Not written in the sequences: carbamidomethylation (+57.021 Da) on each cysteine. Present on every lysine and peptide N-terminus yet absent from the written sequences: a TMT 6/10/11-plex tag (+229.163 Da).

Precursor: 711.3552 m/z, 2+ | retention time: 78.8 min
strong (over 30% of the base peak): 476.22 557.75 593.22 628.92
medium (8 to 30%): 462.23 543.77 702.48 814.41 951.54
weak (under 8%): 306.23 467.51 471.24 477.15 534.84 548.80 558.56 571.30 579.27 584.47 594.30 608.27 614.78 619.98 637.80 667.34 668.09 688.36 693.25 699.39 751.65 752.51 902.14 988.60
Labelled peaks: y4 (471.24); y5 (608.27); b3 (571.30); b4 (699.39); b5 (814.41); b6 (951.54); b6^2 (476.22); b7^2 (557.75); b8^2 (593.22); b9^2 (628.92); parent-H2O^2 (702.48)
Interpretation: INNQDHYAAF (confidence 99%)
PTMs: only the fixed ones | Molecular formula: C61[13C]4H93N16[15N]O19 | Calculated monoisotopic mass: 1420.6938 Da | Precursor mass error: +1.4 ppm | Bonds covered: 7 of 9 | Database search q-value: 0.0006 | Taxon: Paratrimastix pyriformis | Measured neutral mass: 1420.696 Da | Peptide ends: one end was not made by the enzyme | Residues the ladder does not order: I1-N3

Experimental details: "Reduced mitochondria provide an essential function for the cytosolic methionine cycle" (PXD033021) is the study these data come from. Sampled organism(s): Paratrimastix pyriformis. Sample conditions: material: cells; tmt channels: differential centrifugation subcellular fractions (LOPIT). The peptides come from proteins digested with trypsin. The fragmentation method was CID, and the measurements were made on Orbitrap Fusion. Fragments were measured at unit resolution, so match them within 0.5 m/z.